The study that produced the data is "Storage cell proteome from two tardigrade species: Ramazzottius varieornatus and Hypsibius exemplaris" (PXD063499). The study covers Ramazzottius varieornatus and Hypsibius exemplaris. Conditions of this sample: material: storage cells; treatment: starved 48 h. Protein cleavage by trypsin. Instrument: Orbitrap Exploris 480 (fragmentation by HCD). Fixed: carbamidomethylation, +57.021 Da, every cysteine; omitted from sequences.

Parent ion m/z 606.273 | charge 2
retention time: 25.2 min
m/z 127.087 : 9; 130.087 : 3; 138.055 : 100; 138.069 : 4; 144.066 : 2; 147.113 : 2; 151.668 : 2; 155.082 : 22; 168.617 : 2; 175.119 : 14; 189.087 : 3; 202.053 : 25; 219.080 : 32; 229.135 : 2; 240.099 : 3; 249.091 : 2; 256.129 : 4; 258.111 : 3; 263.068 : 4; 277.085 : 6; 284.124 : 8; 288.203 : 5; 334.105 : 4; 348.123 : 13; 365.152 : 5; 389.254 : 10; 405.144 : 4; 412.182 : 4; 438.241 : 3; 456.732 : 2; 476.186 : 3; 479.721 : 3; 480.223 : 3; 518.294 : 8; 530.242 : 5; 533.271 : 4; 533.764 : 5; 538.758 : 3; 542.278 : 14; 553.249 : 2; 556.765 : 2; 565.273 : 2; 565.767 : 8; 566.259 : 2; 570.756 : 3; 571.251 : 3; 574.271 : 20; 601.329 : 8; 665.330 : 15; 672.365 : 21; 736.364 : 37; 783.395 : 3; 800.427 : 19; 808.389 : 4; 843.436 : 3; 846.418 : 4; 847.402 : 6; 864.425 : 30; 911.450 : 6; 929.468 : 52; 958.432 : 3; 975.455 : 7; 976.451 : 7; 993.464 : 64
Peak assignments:
y1+ +R	175.119
y2+ +I	288.203
y3+ +T	389.254
y4+ +E	518.294
y5+ +M(+15.99)	665.330
y6+ +A	736.364
y7+ +Q	864.425
y8+ +E	993.464
y9++ +M(+15.99)	570.756
b2+ +AM(+15.99)	219.080
b3+ +E	348.123
b4+ +Q	476.186
y5-CH4SO+	601.329
y6-CH4SO+	672.365
y7-CH4SO+	800.427
y7-H2O+	846.418
y7-NH3+	847.402
y8-CH4SO+	929.468
y8-H2O+	975.455
y8-NH3+	976.451
y9-CH4SO++	538.758
b2-CH4SO+	155.082
b3-CH4SO+	284.124
b4-CH4SO+	412.182
p-CH4SO++	574.271
internal M(+15.99)EQ	405.144
ID: AM(+15.99)EQAM(+15.99)ETIR
Probability: 99%
Mods: oxidation on M2 and oxidation on M6 | Intensity explained: 62% | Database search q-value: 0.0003 | Source protein: Aminopeptidase (RvY_13252-1, A0A1D1VRB1) | Protein's organism: Ramazzottius varieornatus | Measured neutral mass: 1210.531 Da | Order taken from the database: none